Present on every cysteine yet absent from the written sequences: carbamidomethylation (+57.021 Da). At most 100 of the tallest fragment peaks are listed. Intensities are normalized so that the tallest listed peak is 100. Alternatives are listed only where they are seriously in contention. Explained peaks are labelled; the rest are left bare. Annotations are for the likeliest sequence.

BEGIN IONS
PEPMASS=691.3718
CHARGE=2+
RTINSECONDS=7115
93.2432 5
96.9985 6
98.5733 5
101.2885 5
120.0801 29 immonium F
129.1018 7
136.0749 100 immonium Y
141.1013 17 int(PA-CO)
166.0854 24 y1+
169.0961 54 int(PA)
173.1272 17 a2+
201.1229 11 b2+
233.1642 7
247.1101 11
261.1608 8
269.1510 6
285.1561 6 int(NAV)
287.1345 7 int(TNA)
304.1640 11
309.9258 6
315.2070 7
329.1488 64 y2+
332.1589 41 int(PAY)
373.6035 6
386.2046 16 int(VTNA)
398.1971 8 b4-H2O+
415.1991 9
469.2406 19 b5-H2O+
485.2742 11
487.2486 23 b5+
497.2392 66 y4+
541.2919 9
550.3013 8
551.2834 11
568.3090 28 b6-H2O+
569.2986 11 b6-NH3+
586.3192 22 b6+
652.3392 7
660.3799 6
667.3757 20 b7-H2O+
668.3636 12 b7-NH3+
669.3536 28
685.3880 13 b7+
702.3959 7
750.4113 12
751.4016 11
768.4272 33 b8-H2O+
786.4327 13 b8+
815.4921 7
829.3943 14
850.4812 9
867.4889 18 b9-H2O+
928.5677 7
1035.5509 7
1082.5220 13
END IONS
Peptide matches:
1) TVTNAVVTVPAYF (0.99)
Modified residues: none | Precursor error: +0.1 ppm | Matched intensity: 72% | Bonds covered: 8 of 12 | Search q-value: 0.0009 | Source protein: Heat shock cognate 71 kDa protein (HSPA8, P11142) | Protein positions: 138-150 | Taxon: Homo sapiens | Specificity: one end was not made by the enzyme

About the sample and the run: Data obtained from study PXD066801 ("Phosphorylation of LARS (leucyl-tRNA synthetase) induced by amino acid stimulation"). Sample species: Homo sapiens. Sample conditions: strain: HEK293T; material: cells; genotype: overexpression of FLAG-tagged LARS; extract: anti-FLAG affinity purification, in-gel digest of LARS band. For digestion, trypsin was used. The mass spectrometer was Orbitrap Eclipse.